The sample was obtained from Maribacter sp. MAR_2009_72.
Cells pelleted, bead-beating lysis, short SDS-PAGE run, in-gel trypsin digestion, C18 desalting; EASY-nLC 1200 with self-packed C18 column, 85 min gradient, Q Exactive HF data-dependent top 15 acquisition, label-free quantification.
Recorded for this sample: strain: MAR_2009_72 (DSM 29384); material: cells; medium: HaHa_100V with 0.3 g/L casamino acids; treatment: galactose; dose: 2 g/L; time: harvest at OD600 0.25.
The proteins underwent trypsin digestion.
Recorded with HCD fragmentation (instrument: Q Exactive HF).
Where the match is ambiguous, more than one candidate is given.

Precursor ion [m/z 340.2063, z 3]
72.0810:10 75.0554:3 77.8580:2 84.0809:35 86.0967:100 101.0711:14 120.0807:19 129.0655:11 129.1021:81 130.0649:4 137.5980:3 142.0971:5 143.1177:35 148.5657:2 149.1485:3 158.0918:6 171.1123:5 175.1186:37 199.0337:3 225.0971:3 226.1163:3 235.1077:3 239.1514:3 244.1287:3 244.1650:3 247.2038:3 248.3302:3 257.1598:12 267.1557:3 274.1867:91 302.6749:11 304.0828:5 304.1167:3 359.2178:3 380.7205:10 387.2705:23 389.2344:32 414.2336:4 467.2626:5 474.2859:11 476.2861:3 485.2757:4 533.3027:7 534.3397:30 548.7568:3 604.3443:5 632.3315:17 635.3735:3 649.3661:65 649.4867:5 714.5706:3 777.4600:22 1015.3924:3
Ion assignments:
mz,ion
72.0810,Imm-V
84.0809,Imm-K-NH3
86.0967,Imm-L/I
101.0711,a2
120.0807,Imm-F
129.0655,b2
137.5980,y2²⁺
143.1177,internal-GI-CO
158.0918,y1-NH3
171.1123,internal-GI
175.1186,y1
244.1287,internal-KD
257.1598,y2-NH3
274.1867,y2
380.7205,y6-NH3²⁺
387.2705,y3
389.2344,y6²⁺
414.2336,b8-NH3²⁺
467.2626,b5-H2O
474.2859,y8²⁺
485.2757,b5
534.3397,y4
649.3661,y5
777.4600,y6
What it could be: {"AGIKDFIVR": "near certain"}
PTMs: none | Chemical formula: C47H79N13O12 | Theoretical neutral mass: 1017.5971 Da | Precursor error: -0.0 ppm | Share of listed intensity explained: 75% | Bonds covered: 8 of 8 | Precursor neutral mass: 1017.597 Da